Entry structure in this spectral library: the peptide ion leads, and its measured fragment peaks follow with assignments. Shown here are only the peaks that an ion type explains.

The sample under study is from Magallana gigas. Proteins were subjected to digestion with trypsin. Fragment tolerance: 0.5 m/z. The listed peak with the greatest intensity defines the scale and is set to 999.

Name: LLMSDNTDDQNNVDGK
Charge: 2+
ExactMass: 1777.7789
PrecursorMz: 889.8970
mz_values: [776.98, 768.03, 1004.34, 881.05, 1219.50, 319.23, 1105.41, 646.34, 775.38, 758.32, 774.46, 1575.67, 532.26, 1421.55, 757.35, 1422.62, 1576.71, 1460.64, 1334.48, 560.24, 1220.52, 1443.53, 647.26, 1106.44, 515.28, 1461.56, 418.29, 1552.66, 1442.63, 1201.50]
intensity_values: [999, 492, 449, 443, 401, 342, 337, 327, 314, 245, 236, 233, 230, 227, 216, 207, 203, 190, 189, 152, 151, 131, 120, 110, 103, 99, 98, 97, 97, 88]
label: ["y14²⁺", "y14-H2O²⁺", "y9", "precursor-H2O²⁺", "y11", "y3", "y10", "y6", "b7", "b7-NH3", "y7", "b14", "y5", "y13", "b7-H2O or y7-NH3", "y13 13C", "b14 13C", "b13", "y12", "b5", "y11 13C", "b13-NH3", "y6 13C", "y10 13C", "y5-NH3", "b13 13C", "y4", "y14", "b13-H2O", "y11-H2O"]
Estimated confidence: 0.99

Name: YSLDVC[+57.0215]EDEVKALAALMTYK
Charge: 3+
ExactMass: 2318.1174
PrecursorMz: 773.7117
mz_values: [1035.28, 978.75, 871.70, 660.64, 921.22, 1078.76, 797.51, 1109.62, 555.53, 690.66, 726.58, 761.94, 791.72, 981.59, 798.45, 889.70, 655.48, 479.32, 542.28, 669.52, 578.27, 705.53, 955.11, 605.06, 251.13]
intensity_values: [999, 658, 577, 419, 380, 306, 224, 169, 165, 161, 137, 101, 87, 77, 70, 69, 66, 54, 49, 44, 43, 41, 37, 36, 36]
label: ["y18²⁺", "y17²⁺", "y15²⁺", "y12-H2O²⁺ or b11-H2O²⁺", "y16²⁺", "y19²⁺", "y7", "y10", "y10²⁺", "y18³⁺", "y6", "b13²⁺", "y14²⁺", "y9", "y7 13C", "b16²⁺", "y5", "b4", "y4", "y12²⁺", "b5", "b12²⁺", "b17²⁺", "y11²⁺", "b2"]
Estimated confidence: 0.99

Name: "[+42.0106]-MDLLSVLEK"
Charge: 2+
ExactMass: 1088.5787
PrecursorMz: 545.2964
mz_values: [575.35, 515.27, 688.45, 402.28, 536.27, 916.56, 602.26, 488.38, 458.87, 814.46, 943.41, 389.34, 374.18, 683.40, 801.49, 276.24, 701.33, 289.19, 557.33, 689.34, 670.53, 401.37, 174.07, 497.36, 258.24, 576.48, 516.28]
intensity_values: [999, 695, 596, 364, 271, 235, 188, 174, 145, 145, 107, 104, 95, 95, 92, 79, 53, 48, 43, 42, 40, 32, 31, 29, 27, 24, 21]
label: ["y5", "b4", "y6", "b3", "precursor-H2O²⁺", "y8", "b5", "y4", "y8²⁺", "b7", "b8", "y3", "a3", "b6-H2O", "y7", "y2", "b6", "b2", "y5-H2O", "y6 13C", "y6-H2O", "y7²⁺", "b1", "b4-H2O", "y2-H2O", "y5 13C", "b4 13C"]
Estimated confidence: 0.99

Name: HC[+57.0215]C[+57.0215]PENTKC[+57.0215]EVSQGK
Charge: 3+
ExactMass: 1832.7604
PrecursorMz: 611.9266
mz_values: [849.02, 807.34, 769.02, 688.93, 594.12, 575.60, 518.38, 808.33, 684.21, 798.25, 899.28, 419.20, 298.15, 647.24, 708.43, 658.89, 519.29, 468.38, 458.16, 881.27, 815.98, 844.52, 404.38, 799.25, 900.24]
intensity_values: [999, 893, 715, 405, 341, 302, 279, 260, 253, 228, 228, 215, 202, 172, 126, 125, 117, 108, 107, 85, 82, 81, 76, 75, 74]
label: ["y14²⁺", "y7", "y13²⁺", "y12²⁺", "b9²⁺", "y10²⁺", "y5", "y7 13C", "b5", "b6", "b7", "y4", "b2", "y6", "b11²⁺", "b10²⁺", "y5 13C", "y8²⁺", "b3", "b7-H2O", "b13²⁺", "b14²⁺", "y7²⁺", "b6 13C", "b7 13C"]
Estimated confidence: 0.99